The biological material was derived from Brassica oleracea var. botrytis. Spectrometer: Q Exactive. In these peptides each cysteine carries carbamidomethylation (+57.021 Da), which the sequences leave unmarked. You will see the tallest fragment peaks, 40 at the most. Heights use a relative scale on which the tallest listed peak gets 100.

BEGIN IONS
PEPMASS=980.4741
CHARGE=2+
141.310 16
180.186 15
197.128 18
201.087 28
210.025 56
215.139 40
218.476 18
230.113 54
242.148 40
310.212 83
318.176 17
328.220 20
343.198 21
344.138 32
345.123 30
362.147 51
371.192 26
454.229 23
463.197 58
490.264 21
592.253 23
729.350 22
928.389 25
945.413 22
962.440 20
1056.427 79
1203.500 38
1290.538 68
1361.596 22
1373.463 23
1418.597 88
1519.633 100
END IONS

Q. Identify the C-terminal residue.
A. Arginine (R)

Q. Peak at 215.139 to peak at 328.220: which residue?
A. The spacing of 113.081 matches leucine or isoleucine (L/I), whose residue mass is 113.084.

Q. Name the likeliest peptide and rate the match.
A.
1. ITIITGASFGAGNYAMCGR - secure

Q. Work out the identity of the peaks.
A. 928.389 y(8)+, 1056.427 y(10)+, 1203.500 y(11)+, 1290.538 y(12)+, 1361.596 y(13)+, 1418.597 y(14)+, 1519.633 y(15)+, 215.139 b(2)+, 328.220 b(3)+, 197.128 b(2)-H2O+, 310.212 b(3)-H2O+, 230.113 internal TGA, 343.198 internal ITGA

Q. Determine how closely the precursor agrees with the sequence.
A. Taking 980.4744 as the calculated m/z, the error equals -0.3 ppm.